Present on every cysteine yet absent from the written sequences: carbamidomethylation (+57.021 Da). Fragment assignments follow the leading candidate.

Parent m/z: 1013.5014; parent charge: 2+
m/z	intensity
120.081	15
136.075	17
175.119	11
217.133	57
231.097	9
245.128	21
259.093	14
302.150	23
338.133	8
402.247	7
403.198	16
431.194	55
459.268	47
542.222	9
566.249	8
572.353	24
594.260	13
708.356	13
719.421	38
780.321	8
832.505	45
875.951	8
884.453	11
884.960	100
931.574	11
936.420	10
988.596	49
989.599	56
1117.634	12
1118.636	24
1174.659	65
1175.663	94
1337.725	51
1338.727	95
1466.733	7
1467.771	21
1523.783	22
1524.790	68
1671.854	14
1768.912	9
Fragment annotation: y1 = 175.12; y3 = 402.25; y4 = 459.27; y5 = 572.35; y6 = 719.42; y7 = 832.51; y8 = 931.57; y9 = 988.60; y10 = 1117.63; y11 = 1174.66; y12 = 1337.73; y14 = 1523.78; y16++ = 884.45; b2 = 259.09; y16-NH3++ = 875.95; b3-H2O = 338.13; b5-H2O = 542.22; a2 = 231.10; int. PFG = 302.15; int. EPFG = 431.19; int. PFGEY = 594.26; F immonium = 120.08; Y immonium = 136.08; y9 isotope = 989.60; y11 isotope = 1175.66
Proposed peptide: EEPFGEYGEGVLFIGNLR
Conf.: very strong
Could also be: none
Modified residues: none | Elemental formula: C93H136N22O29 | Calculated mass: 2024.9844 Da | Explained intensity: 60% | Bonds covered: 13 of 17 | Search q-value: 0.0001 | Protein: Zinc metalloprotease egy1 (KIW84_032921, A0A9D5B2Z6) | Species: Pisum sativum | Measured neutral mass: 2024.988 Da

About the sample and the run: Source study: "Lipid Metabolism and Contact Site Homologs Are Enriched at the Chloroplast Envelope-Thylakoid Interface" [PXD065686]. Biological source: Lathyrus oleraceus. Sample details: material: chloroplast membrane fraction; extract: sucrose gradient membrane fraction, in-gel tryptic digest. Digestion of the proteins employed trypsin. MS/MS acquired on Orbitrap Eclipse.